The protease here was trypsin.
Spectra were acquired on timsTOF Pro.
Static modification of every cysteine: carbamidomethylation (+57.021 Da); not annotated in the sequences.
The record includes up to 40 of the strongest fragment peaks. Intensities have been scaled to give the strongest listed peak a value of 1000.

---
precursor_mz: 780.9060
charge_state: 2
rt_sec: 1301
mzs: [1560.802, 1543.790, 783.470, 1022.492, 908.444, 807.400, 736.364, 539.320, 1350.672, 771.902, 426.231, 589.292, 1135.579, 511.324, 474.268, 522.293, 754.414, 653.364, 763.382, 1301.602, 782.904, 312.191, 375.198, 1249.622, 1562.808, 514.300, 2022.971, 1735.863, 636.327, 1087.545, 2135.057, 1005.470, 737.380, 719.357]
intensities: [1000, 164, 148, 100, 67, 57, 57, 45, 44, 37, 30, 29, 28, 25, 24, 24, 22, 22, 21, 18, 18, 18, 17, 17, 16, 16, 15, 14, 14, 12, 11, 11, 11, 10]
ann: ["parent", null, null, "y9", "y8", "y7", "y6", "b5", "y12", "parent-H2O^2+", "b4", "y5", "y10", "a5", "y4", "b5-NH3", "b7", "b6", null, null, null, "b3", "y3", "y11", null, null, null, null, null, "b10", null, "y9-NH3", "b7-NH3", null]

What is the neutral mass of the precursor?
1559.797 Da, found by subtracting 1.00728 from the m/z and multiplying the difference by 2.

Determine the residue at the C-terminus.
R, arginine.

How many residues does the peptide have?
Its length is 14 residues.

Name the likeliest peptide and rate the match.
1. PLTNLNTAFDVAER 99%

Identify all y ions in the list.
y3, y4, y5, y6, y7, y8, y9, y10, y11 and y12.